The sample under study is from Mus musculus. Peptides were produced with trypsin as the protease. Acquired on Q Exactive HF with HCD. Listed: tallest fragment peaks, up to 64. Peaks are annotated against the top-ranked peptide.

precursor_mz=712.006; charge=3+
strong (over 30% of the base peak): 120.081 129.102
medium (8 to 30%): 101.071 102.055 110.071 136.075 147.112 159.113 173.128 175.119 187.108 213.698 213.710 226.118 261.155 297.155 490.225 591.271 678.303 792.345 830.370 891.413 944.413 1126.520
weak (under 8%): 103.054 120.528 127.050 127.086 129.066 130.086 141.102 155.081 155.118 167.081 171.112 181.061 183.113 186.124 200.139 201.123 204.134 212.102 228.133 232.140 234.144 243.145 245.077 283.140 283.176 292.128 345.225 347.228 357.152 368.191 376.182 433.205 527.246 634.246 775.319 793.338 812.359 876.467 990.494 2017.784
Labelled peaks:
y1-H2O	129.102
y9	792.345
y3	261.155
b10	944.413
y8	678.303
y6	490.225
y1	147.112
y10	891.413
b9	830.370
y7	591.271
a2	173.128
y2-NH3	187.108
b12-H2O	1126.520
b2	201.123
y2-H2O	186.124
y9-NH3	775.319
b2-H2O	183.113
y5	433.205
y1-NH3	130.086
b7	634.246
y2	204.134
int GPVN	368.191
y4	376.182
y3-H2O	243.145
b9-H2O	812.359
Top hit: LSGDGM(ox)GPVNISVVNSTGGN(deam)GGK, 99%
Mods: oxidation on M6 and deamidation on N20
Calculated monoisotopic mass: 2133.0008 Da
Intensity explained: 52%
Cleavages seen: 14 of 22
From protein: Keratin, type II cytoskeletal 7 (Krt7, Q9DCV7)
Taxon: Mus musculus